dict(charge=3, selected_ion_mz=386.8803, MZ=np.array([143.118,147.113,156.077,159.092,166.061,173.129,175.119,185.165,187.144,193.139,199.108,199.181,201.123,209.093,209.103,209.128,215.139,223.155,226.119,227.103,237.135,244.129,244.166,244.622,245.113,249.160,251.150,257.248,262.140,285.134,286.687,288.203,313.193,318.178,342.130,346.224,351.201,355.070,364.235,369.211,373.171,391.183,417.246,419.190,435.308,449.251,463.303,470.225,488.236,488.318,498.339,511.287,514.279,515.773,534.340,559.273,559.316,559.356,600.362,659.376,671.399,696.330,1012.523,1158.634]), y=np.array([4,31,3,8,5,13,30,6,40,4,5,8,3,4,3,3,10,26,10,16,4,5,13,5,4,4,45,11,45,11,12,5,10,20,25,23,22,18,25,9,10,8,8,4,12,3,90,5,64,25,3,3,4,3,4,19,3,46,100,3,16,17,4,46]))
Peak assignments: 147.11 [y(1)] | 262.14 [y(2)] | 391.18 [y(3)] | 488.24 [y(4)] | 244.62 [y(4)²⁺] | 559.27 [y(5)] | 696.33 [y(6)] | 511.29 [y(9)²⁺] | 251.15 [b(2)] | 364.24 [b(3)] | 463.30 [b(4)] | 600.36 [b(5)] | 671.40 [b(6)] | 449.25 [b(8)²⁺] | 1012.52 [b(9)] | 244.13 [y(2)-H2O] | 245.11 [y(2)-NH3] | 373.17 [y(3)-H2O] | 470.23 [y(4)-H2O] | 346.22 [b(3)-H2O] | 223.16 [a(2)] | 435.31 [a(4)] | 1158.63 [parent] | 199.11 [int(PE-CO)] | 209.09 [int(PE-H2O)] | 209.10 [int(HA)] | 227.10 [int(PE)] | 237.14 [int(VH)] | 342.13 [int(PED)]
Suggested sequence: HLLVHAPEDK
Estimated probability: 99%
Not ruled out: -
Molecular formula: C52H83N15O15; Theoretical neutral mass: 1157.6193 Da; Error: -0.2 ppm; Explained intensity: 63%; Organism: Mus musculus; Neutral mass: 1157.619 Da; Order not shown by the fragments: none

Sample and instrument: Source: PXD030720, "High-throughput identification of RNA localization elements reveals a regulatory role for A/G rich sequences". Derived from Mus musculus. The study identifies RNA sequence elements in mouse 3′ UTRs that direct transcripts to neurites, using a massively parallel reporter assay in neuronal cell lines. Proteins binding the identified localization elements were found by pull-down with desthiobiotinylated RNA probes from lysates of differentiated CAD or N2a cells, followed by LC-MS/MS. Recorded for this sample: material: RNA pull-down eluate from differentiated neuronal cell lysate; extract: desthiobiotinylated RNA affinity purification. Peptides were produced with trypsin as the protease. For these measurements the instrument was Q Exactive HF. Multiply charged fragments may be listed at their singly charged m/z, since the data were charge-deconvoluted.